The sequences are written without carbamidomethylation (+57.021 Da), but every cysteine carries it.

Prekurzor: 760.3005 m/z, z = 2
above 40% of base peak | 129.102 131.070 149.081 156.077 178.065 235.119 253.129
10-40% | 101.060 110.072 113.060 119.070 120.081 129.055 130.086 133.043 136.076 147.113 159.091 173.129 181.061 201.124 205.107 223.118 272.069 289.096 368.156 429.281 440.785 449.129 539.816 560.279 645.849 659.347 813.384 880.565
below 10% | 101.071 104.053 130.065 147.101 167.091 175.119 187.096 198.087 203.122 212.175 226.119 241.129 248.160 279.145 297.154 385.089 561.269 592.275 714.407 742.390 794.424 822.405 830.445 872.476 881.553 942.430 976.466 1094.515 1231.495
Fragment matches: 101.071: Imm-Q; 110.072: Imm-H; 120.081: Imm-F; 133.043: a1; 156.077: y1; 235.119: y2-H2O; 253.129: y2; 272.069: b2-NH3; 289.096: b2; 368.156: y3; 449.129: b3; 592.275: y5-NH3; 813.384: y7; 942.430: y8; 1231.495: y10
Leading candidate: CQCEEGFQLDPH
Confidence: secure, 99%
Calculated mass: 1518.5868 Da; Error: -0.2 ppm; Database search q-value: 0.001; From protein: Low-density lipoprotein receptor (LDLR, P01130); Position in protein: 377-388; Protein's organism: Homo sapiens; Precursor neutral mass: 1518.586 Da

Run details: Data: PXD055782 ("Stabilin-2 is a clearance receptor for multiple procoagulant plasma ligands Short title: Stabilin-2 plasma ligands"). Biological source: Homo sapiens. Experimental condition: material: cultured cells incubated with human plasma; treatment: human plasma and biotin (TurboID proximity labeling); extract: streptavidin pull-down of biotinylated proteins. Proteins were proteolysed with trypsin. Tandem mass spectra were obtained on Q Exactive by means of HCD fragmentation.